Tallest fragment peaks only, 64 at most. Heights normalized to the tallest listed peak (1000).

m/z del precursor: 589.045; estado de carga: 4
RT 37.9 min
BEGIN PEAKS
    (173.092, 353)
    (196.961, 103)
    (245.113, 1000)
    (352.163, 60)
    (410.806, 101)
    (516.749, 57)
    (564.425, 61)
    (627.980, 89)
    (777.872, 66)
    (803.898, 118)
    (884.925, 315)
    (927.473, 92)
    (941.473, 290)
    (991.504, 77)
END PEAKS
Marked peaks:
245.113: y2
884.925: b15(2+)
941.473: b16(2+)
627.980: b16(3+)
777.872: b13(2+)
Interpretation: YGVN[Deamidated]RTEKEEPIHVDIVQPE
Estimated probability: 45%
Precursor neutral mass: 2352.151 Da

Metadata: Derived from Xenopus laevis. Protease: trypsin. Measured on Q Exactive Plus.